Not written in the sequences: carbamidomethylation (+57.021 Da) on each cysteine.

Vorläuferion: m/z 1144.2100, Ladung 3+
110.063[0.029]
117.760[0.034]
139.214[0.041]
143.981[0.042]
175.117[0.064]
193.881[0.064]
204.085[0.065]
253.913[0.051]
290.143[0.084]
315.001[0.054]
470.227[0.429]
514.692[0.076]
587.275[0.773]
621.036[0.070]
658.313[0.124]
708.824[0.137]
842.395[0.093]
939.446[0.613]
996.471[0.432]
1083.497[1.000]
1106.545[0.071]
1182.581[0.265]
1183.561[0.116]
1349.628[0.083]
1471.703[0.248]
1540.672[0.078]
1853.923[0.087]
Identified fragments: 175.117 (y1); 290.143 (y2); 587.275 (y5); 658.313 (y6); 939.446 (y9); 470.227 (y9++); 996.471 (y10); 1083.497 (y11); 1182.581 (y12); 1540.672 (y15); 842.395 (b7)
Putative peptide: KNQDEINKNVMSAFGLTDDQVSGPPSAPAEDR
Probability: 0.90
Formula: C143H228N42O54S
Precursor mass error: -0.7 ppm
Intensity explained: 76%
Bond coverage: 10 of 31
Protein's organism: Homo sapiens
Observed mass: 3429.608 Da
Order not fixed by the main ion series: K1-N7, K8-T17, D18-Q20, P24-S26, P28-E30

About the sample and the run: Organism(s): Homo sapiens. The data were collected using HCD fragmentation.